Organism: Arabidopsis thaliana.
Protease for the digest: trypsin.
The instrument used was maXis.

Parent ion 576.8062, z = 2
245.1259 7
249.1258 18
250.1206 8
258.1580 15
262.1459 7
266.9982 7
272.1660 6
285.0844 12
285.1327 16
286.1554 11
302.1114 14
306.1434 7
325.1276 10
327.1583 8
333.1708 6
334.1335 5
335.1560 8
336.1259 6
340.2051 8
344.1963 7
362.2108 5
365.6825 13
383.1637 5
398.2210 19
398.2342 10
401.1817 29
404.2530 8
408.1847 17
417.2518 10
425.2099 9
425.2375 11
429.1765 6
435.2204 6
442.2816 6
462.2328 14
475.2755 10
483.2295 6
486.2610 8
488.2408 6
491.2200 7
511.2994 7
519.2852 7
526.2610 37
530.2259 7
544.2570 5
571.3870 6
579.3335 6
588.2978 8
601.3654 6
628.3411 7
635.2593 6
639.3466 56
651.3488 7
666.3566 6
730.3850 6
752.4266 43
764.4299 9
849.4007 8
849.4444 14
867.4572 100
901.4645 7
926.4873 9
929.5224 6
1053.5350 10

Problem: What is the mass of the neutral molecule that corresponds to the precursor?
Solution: In daltons, 1151.598, from (m/z − 1.00728) × 2.

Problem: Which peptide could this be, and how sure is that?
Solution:
1. VWDILTYSR (0.99)

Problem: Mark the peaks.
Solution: y3 (425.21), y4 (526.26), y5 (639.35), y6 (752.43), y7 (867.46), y8 (1053.54), b2 (286.16), b3 (401.18), y2-NH3 (245.13), y3-NH3 (408.18), y7-H2O (849.44), a2 (258.16), internal WD (302.11)

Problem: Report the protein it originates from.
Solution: Nuclear pore complex protein NUP160 (NUP160, Q9C811), residues 253 to 261 (not unique: other genes encoding it, 5).

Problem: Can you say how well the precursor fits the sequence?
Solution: The calculated m/z equals 576.8060; accordingly, the error equals +0.3 ppm.

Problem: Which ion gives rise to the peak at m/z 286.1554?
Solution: The identity of the m/z 286.1554 peak is b2: the first 2 residues (VW), charge 1+.

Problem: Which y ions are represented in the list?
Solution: y3, y4, y5, y6, y7 and y8.